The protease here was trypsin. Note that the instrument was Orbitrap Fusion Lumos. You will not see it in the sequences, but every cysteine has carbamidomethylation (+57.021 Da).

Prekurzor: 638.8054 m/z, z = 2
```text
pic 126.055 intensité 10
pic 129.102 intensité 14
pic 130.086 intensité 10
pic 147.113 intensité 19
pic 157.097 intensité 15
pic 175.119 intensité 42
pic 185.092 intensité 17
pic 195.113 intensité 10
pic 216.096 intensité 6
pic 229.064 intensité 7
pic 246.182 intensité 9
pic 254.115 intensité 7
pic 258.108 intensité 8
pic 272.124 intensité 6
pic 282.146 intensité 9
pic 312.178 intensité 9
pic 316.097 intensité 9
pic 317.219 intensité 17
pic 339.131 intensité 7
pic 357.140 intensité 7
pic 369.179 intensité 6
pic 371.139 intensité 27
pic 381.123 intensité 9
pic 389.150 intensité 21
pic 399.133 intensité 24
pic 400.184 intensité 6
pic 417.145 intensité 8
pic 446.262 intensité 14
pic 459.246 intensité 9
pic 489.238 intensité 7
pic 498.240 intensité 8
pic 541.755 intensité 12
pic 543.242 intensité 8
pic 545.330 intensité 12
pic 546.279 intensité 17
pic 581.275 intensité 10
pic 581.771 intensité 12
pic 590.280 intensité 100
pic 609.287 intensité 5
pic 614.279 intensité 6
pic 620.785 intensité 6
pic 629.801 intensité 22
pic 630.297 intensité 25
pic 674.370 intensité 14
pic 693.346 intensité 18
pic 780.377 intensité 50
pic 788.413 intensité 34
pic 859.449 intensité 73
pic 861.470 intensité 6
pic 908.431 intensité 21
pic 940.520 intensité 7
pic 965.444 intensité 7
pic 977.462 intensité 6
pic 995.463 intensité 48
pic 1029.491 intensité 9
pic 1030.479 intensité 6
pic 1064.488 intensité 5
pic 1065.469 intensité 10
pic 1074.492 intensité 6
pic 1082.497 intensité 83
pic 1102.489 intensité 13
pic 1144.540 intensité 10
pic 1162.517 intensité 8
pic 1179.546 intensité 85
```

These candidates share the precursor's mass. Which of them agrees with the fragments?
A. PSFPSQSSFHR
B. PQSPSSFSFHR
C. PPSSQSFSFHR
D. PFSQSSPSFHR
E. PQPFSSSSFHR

Candidate C, PPSSQSFSFHR.

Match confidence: 0.99
Identified fragments:
ion	m/z
y10²⁺	590.280
y10	1179.546
y9	1082.497
y6	780.377
y8	995.463
y1	175.119
prec-NH3²⁺	630.297
prec-H2O²⁺	629.801
y7	908.431
y5	693.346
y4	546.279
internal PS	185.092
internal PS-CO	157.097
b10	1102.489
y10-NH3²⁺	581.771
y9²⁺	541.755
b2	195.113
y10-H2O²⁺	581.275
y9-NH3	1065.469
b3	282.146
y2	312.178
y3	459.246
b10-NH3²⁺	543.242
y8²⁺	498.240
y10-NH3	1162.517
y8-H2O²⁺	489.238
b9	965.444
internal PSS-H2O	254.115
y8-H2O	977.462
internal PSS	272.124
internal SQ	216.096
internal PSSQ	400.184
b4	369.179
y9-H2O	1064.488